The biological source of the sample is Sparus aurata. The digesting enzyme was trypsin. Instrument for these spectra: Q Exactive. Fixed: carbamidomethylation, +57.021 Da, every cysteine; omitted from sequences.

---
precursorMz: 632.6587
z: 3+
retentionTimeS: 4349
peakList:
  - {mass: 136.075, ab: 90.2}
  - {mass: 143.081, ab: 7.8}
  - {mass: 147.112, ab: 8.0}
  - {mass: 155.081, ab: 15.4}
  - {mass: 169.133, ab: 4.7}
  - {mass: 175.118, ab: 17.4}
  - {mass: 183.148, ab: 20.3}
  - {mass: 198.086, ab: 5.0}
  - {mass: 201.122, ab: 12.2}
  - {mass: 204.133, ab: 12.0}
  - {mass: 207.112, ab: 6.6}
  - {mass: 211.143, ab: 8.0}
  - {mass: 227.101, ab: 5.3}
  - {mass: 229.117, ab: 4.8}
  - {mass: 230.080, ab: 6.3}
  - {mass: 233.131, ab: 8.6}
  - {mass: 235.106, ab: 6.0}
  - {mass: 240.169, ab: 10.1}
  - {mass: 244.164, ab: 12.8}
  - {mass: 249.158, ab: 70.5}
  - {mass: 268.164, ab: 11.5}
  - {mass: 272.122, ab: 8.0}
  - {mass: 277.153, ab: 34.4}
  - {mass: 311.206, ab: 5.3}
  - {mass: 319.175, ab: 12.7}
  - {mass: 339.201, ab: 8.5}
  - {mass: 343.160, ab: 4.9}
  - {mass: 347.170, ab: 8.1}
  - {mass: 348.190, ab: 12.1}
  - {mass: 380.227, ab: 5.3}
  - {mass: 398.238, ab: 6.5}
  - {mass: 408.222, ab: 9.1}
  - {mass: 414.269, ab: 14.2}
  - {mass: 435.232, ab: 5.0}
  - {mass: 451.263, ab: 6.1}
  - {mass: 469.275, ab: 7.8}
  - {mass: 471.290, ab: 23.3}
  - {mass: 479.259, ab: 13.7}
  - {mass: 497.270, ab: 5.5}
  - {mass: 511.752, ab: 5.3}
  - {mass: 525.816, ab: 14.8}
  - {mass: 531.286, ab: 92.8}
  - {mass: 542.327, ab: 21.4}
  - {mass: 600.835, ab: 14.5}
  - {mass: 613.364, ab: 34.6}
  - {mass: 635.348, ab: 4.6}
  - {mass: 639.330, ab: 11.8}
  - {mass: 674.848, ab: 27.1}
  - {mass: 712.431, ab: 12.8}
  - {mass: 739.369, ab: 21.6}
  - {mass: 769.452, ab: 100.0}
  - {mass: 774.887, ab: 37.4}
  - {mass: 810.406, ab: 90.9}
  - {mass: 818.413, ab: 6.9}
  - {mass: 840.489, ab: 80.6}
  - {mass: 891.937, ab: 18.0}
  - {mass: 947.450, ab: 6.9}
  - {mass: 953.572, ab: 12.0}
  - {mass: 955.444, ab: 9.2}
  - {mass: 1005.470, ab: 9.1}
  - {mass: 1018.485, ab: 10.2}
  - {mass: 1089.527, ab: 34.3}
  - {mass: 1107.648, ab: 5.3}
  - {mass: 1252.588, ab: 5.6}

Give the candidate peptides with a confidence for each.
LYAAEAAAIGYRDPSTAR (very high, 99%)

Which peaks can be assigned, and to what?
531.286 [y5+]; 810.406 [y16++]; 136.075 [Imm-Y]; 249.158 [a2+]; 774.887 [y15++]; 277.153 [b2+]; 674.848 [y13++]; 739.369 [y14++]; 891.937 [y17++]; 175.118 [y1+]; 348.190 [b3+]; 639.330 [y12++]; 1005.470 [y9-NH3+]; 272.122 [int(AAE)]; 143.081 [int(AA)]; 207.112 [int(YA-CO)]; 235.106 [int(YA)]; 511.752 [y9++]; 343.160 [int(AAEA)]

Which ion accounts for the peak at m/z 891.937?
m/z 891.937 is assigned as y17++, that is, the last 17 residues (YAAEAAAIGYRDPSTAR), charge 2+.